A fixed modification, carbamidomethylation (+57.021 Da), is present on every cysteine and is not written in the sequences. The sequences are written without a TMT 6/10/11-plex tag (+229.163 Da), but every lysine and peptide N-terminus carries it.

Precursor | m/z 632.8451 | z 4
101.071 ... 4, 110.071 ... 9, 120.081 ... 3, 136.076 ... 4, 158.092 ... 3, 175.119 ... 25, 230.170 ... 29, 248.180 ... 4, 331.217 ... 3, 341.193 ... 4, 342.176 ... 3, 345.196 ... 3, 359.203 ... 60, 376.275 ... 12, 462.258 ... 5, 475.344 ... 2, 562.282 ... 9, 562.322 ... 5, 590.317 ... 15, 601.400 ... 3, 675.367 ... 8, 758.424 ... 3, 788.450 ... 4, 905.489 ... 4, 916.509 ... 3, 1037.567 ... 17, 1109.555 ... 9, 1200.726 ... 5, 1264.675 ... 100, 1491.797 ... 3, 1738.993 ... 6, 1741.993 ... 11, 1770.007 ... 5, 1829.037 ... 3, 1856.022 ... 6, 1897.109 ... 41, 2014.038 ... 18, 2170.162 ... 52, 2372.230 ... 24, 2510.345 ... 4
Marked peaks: 120.081 = imm(F), 136.076 = imm(Y), 158.092 = y(1)-NH3, 175.119 = y(1), 230.170 = whole tag, 341.193 = y(3)-H2O, 342.176 = y(3)-NH3, 345.196 = b(1), 359.203 = y(3), 1037.567 = b(5), 1264.675 = parent(2+), 1491.797 = y(11), 1770.007 = b(9), 2170.162 = b(13)
Candidate: DGKYDLDFKSPTDPSR
Estimated probability: 0.90
PTMs: only the fixed ones; Chemical formula: C104[13C]12H181N24[15N]3O35; Calculated monoisotopic mass: 2527.3527 Da; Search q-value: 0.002; Source protein: Gamma-enolase (ENO2, P09104); Protein positions: 254-269; Taxon: Homo sapiens; Precursor neutral mass: 2527.351 Da; Order not shown by the fragments: G2-D5, L6-K9, S10-D13, P14-S15

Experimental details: The sample under study is from Homo sapiens. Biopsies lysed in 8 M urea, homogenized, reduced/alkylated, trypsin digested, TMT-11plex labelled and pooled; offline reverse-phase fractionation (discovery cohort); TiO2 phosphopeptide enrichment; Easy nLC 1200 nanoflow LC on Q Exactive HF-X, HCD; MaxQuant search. Recorded for this sample: material: esophageal biopsy; multiplexed: Barrett's esophagus, paired adjacent normal and non-Barrett's control biopsies. The protease here was trypsin. MS used: Q Exactive HF-X. The peak lists were processed by MaxQuant, which moves fragments of known charge to their 1+ m/z.